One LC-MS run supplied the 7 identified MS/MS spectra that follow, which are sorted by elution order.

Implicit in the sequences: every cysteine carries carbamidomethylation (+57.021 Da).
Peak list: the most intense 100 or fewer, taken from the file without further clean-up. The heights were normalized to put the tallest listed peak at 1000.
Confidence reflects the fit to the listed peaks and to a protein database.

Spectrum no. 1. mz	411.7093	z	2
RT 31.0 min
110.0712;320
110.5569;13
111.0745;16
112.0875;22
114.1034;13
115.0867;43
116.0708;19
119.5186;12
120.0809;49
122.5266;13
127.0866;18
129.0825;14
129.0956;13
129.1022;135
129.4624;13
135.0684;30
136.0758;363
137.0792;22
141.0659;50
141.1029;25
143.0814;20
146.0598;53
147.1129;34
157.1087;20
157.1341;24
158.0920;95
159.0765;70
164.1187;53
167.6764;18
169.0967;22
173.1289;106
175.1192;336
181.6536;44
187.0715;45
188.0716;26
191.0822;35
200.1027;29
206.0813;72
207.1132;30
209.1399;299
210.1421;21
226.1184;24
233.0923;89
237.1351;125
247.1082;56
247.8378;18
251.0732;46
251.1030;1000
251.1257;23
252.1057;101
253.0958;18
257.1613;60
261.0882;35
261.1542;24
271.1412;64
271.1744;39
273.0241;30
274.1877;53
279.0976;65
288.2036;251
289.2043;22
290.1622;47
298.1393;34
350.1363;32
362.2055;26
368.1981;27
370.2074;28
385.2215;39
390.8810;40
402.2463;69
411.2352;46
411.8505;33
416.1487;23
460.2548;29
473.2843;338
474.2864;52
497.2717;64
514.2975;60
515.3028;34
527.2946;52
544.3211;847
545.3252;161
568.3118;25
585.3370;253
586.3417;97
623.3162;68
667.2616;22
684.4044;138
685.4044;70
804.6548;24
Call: DYAAQVR - 0.99
Matched intensity: 52%
Organism: Mycobacterium tuberculosis
Interpreted peaks: {"175.1192": "y1", "274.1877": "y2", "402.2463": "y3", "473.2843": "y4", "544.3211": "y5", "279.0976": "b2", "350.1363": "b3", "157.1087": "y1-H2O", "158.0920": "y1-NH3", "257.1613": "y2-NH3", "385.2215": "y3-NH3", "527.2946": "y5-NH3", "261.0882": "b2-H2O", "251.1030": "a2", "115.0867": "int AA-CO", "143.0814": "int AA", "200.1027": "int AQ", "271.1412": "int AAQ", "370.2074": "int AAQV", "112.0875": "imm R-NH3", "136.0758": "imm Y", "137.0792": "imm Y M+1", "252.1057": "a2 M+1", "474.2864": "y4 M+1", "545.3252": "y5 M+1"}

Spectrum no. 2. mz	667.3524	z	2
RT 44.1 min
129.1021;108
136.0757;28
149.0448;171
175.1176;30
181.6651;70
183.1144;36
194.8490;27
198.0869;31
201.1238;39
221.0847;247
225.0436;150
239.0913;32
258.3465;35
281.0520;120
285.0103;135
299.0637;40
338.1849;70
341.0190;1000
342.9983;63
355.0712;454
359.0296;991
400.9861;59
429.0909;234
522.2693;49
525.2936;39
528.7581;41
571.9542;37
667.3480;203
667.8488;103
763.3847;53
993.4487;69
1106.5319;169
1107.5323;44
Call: KVLDDTAESSLR - 0.90
Matched intensity: 13%
Organism: Mycobacterium tuberculosis
Interpreted peaks: {"175.1176": "y1", "763.3847": "y7", "993.4487": "y9", "1106.5319": "y10", "667.3480": "prec^2+", "667.8488": "prec^2+ M+1", "1107.5323": "y10 M+1"}

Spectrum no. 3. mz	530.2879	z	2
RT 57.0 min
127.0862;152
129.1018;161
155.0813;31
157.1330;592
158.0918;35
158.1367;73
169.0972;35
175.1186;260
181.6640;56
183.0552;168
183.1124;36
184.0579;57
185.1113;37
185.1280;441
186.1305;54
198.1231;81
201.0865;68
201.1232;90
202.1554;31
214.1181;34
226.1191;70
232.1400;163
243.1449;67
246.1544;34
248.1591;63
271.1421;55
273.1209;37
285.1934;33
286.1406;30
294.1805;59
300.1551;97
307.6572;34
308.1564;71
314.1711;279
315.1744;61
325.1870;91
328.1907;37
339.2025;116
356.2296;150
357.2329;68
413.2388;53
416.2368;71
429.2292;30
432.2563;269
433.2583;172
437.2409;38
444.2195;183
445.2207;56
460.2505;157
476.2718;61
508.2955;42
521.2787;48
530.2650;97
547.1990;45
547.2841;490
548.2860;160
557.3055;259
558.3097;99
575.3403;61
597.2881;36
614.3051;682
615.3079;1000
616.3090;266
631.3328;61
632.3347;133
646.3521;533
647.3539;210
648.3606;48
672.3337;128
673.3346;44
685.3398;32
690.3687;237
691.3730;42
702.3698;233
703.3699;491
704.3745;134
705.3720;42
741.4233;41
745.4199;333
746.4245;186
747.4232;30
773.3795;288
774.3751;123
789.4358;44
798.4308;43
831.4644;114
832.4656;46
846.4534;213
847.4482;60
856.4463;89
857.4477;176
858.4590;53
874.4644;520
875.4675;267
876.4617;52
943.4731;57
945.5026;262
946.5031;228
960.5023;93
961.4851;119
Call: VNGVDVDLTK - 0.90
Matched intensity: 9%
Organism: Mycobacterium tuberculosis
Interpreted peaks: {"248.1591": "y2", "476.2718": "y4", "575.3403": "y5", "690.3687": "y6", "789.4358": "y7", "846.4534": "y8", "960.5023": "y9", "214.1181": "b2", "271.1421": "b3", "129.1018": "y1-H2O", "943.4731": "y9-NH3", "243.1449": "a3", "521.2787": "prec-H2O^2+", "691.3730": "y6 M+1"}
Looks chimeric with: DGITDLPDGR [z=2] - y1 175.1186, y2 232.1400, b3 286.1406, y4 444.2195, y5 557.3055, y6 672.3337, y7 773.3795

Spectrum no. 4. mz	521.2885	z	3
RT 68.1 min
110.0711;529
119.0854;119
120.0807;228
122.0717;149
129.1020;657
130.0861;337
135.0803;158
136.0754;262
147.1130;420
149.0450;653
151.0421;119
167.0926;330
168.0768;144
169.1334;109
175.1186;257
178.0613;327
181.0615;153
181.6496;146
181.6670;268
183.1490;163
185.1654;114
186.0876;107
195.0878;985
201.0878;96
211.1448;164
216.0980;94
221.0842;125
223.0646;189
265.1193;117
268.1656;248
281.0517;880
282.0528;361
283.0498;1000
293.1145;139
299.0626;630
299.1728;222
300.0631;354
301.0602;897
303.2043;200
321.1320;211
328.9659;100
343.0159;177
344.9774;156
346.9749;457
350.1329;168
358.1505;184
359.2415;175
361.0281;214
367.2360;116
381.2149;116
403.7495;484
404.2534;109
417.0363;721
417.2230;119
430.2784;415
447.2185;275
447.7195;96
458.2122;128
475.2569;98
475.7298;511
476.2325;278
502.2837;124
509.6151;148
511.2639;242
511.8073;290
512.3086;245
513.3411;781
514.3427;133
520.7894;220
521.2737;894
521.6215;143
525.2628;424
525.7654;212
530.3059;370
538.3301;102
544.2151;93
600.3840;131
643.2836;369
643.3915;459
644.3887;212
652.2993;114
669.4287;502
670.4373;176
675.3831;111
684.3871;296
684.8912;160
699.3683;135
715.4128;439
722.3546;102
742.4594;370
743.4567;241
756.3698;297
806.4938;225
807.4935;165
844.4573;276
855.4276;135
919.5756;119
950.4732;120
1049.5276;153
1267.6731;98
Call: GHYEGVLHGVPIGVK - 0.99
Matched intensity: 39%
Organism: Mycobacterium tuberculosis
Interpreted peaks: {"147.1130": "y1", "303.2043": "y3", "513.3411": "y5", "669.4287": "y7", "806.4938": "y8", "403.7495": "y8^2+", "919.5756": "y9", "538.3301": "y11^2+", "684.3871": "y13^2+", "502.2837": "y14^3+", "195.0878": "b2", "358.1505": "b3", "544.2151": "b5", "643.2836": "b6", "756.3698": "b7", "447.2185": "b8^2+", "475.7298": "b9^2+", "1049.5276": "b10", "525.2628": "b10^2+", "129.1020": "y1-H2O", "130.0861": "y1-NH3", "675.3831": "y13-H2O^2+", "699.3683": "b14-H2O^2+", "167.0926": "a2", "268.1656": "int PIG", "350.1329": "int YEG", "367.2360": "int GVPI", "110.0711": "imm H", "136.0754": "imm Y", "404.2534": "y8^2+ M+1", "447.7195": "b8^2+ M+1", "476.2325": "b9^2+ M+1", "514.3427": "y5 M+1", "525.7654": "b10^2+ M+1", "670.4373": "y7 M+1", "684.8912": "y13^2+ M+1", "807.4935": "y8 M+1"}
Looks chimeric with: QGIVLLQNR [z=2] - y1 175.1186, b2 186.0876, b3 299.1728, y3 417.2230, y4 530.3059, y5 643.3915, y6 742.4594

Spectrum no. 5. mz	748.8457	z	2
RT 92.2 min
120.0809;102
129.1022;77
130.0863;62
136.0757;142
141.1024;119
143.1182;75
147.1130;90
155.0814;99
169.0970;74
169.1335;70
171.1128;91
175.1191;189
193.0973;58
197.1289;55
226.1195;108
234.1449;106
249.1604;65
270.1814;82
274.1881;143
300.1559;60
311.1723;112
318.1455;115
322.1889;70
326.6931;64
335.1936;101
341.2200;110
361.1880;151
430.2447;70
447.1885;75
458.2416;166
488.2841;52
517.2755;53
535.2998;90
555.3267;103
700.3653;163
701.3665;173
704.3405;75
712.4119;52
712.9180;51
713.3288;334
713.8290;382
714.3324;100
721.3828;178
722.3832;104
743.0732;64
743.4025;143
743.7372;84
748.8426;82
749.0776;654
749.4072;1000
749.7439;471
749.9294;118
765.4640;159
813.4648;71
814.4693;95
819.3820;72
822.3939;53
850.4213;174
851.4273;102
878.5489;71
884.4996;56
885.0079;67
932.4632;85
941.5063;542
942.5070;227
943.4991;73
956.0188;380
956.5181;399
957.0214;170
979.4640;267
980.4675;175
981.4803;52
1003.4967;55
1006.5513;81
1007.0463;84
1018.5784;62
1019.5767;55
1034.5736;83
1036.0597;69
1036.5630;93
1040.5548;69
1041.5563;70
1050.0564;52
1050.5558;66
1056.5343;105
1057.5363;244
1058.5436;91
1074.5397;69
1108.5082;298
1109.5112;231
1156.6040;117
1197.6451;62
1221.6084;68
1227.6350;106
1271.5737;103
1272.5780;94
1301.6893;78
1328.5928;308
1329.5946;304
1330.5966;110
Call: APGYEEEWNVFR - 0.99
Matched intensity: 33%
Organism: Mycobacterium tuberculosis
Interpreted peaks: {"175.1191": "y1", "322.1889": "y2", "535.2998": "y4", "721.3828": "y5", "850.4213": "y6", "979.4640": "y7", "1108.5082": "y8", "1271.5737": "y9", "1328.5928": "y10", "713.3288": "y11^2+", "169.0970": "b2", "226.1195": "b3", "141.1024": "a2", "748.8426": "prec^2+", "318.1455": "int PGY", "361.1880": "int NVF", "447.1885": "int PGYE", "120.0809": "imm F", "136.0757": "imm Y", "713.8290": "y11^2+ M+1", "714.3324": "y11^2+ M+2", "722.3832": "y5 M+1", "851.4273": "y6 M+1", "980.4675": "y7 M+1", "1109.5112": "y8 M+1", "1272.5780": "y9 M+1", "1329.5946": "y10 M+1", "1330.5966": "y10 M+2"}
Looks chimeric with: GIVAVNELPDLAER [z=2] - b2 171.1128, b3 270.1814, b4 341.2200, y4 488.2841, y6 700.3653, y9 1056.5343

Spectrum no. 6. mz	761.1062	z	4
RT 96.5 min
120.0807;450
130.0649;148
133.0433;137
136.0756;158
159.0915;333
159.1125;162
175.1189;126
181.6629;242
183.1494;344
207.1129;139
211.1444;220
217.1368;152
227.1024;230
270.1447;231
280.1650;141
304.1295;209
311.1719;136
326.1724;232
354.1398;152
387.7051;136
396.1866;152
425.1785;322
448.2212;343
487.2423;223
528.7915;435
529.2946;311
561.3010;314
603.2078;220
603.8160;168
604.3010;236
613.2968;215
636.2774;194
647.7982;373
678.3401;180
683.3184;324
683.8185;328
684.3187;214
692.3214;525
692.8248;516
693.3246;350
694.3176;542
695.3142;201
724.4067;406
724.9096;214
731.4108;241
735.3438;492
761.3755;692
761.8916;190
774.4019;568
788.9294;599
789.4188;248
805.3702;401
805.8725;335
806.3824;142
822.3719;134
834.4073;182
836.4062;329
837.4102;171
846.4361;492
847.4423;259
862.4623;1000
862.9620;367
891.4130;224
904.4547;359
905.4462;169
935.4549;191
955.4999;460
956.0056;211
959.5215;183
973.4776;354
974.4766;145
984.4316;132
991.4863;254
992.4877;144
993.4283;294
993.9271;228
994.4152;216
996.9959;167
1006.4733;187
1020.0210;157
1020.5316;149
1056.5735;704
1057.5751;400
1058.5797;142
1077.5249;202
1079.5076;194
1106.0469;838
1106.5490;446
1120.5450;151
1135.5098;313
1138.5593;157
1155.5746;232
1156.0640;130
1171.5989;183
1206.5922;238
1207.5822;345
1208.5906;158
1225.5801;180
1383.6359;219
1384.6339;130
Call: LYVDHAHPEYSAPECTDPLDAVIWDK - 0.99
Matched intensity: 36%
Organism: Mycobacterium tuberculosis
Interpreted peaks: {"448.2212": "y3", "561.3010": "y4", "731.4108": "y6", "846.4361": "y7", "959.5215": "y8", "1056.5735": "y9", "528.7915": "y9^2+", "1171.5989": "y10", "836.4062": "b7", "1225.5801": "b10", "1383.6359": "b12", "692.3214": "b12^2+", "805.3702": "b14^2+", "993.4283": "b17^2+", "647.7982": "b11-H2O^2+", "683.3184": "b12-H2O^2+", "326.1724": "int DPL", "603.2078": "int PECTD", "133.0433": "imm C(cam)", "136.0756": "imm Y", "159.0915": "imm W", "529.2946": "y9^2+ M+1", "683.8185": "b12-H2O^2+ M+1", "684.3187": "b12-H2O^2+ M+2", "692.8248": "b12^2+ M+1", "693.3246": "b12^2+ M+2", "805.8725": "b14^2+ M+1", "837.4102": "b7 M+1", "847.4423": "y7 M+1", "993.9271": "b17^2+ M+1", "1057.5751": "y9 M+1", "1058.5797": "y9 M+2", "1384.6339": "b12 M+1"}
Looks chimeric with: DTHAPNVVGDEWFEGLRPHLPTTGEAAK [z=4] - b3 354.1398, b4 425.1785, b6 636.2774, b7 735.3438, y8 774.4019, b8 834.4073, b11 1135.5098

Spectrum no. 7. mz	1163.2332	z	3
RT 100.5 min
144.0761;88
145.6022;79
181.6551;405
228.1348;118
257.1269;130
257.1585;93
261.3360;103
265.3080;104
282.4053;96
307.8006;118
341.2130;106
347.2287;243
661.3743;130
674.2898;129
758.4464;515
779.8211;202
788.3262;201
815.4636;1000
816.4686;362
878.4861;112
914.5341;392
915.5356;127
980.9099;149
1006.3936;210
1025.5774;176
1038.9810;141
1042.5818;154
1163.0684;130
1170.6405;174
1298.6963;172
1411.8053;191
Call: SMGDYLDSHPETNQVMTAVLQQQVGPGSVASLK - 0.90
Matched intensity: 71%
Organism: Mycobacterium tuberculosis
Interpreted peaks: {"347.2287": "y3", "758.4464": "y8", "815.4636": "y9", "914.5341": "y10", "1042.5818": "y11", "1170.6405": "y12", "1298.6963": "y13", "1411.8053": "y14", "1006.3936": "b9", "788.3262": "b14^2+", "1025.5774": "y11-NH3", "779.8211": "b14-NH3^2+", "980.9099": "b18-NH3^2+", "228.1348": "int QV", "257.1269": "int QQ", "816.4686": "y9 M+1", "915.5356": "y10 M+1"}

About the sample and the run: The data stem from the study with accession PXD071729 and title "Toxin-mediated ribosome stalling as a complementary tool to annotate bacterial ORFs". The sample was prepared from Mycobacterium tuberculosis H37Rv. enzyme=trypsin. Analysis was carried out on Orbitrap Eclipse.